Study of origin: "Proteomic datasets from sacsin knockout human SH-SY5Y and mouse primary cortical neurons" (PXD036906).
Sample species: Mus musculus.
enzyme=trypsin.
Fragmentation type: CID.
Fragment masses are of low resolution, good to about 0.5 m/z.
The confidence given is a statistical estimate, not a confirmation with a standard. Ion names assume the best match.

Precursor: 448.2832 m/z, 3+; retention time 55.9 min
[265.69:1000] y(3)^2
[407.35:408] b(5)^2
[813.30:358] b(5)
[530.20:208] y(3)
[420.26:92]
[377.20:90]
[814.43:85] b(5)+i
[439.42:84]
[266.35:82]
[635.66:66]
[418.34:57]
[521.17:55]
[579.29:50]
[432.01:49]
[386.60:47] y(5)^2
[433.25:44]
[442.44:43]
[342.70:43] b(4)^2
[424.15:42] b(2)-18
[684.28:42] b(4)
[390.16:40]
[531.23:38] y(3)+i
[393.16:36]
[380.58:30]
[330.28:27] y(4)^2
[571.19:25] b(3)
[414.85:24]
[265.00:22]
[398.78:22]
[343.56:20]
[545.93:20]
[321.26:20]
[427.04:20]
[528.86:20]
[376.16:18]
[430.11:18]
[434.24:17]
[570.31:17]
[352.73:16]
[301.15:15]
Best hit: (+229.16)-LVEIEPGK(+229.16)
Probability correct: 0.99
Not ruled out: none close
Modified residues: a TMT 6/10/11-plex tag on the N-terminus and a TMT 6/10/11-plex tag on K8; Chemical formula: C56[13C]8H109N11[15N]2O17; Theoretical neutral mass: 1341.8273 Da; Precursor error: +0.3 ppm; Matched intensity: 68%; From protein: Ras-related protein Rab-39B (Rab39b, Q8BHC1); Taxon: Mus musculus; Precursor neutral mass: 1341.828 Da; Residues whose order the peaks leave open: L1-E3, P6-K8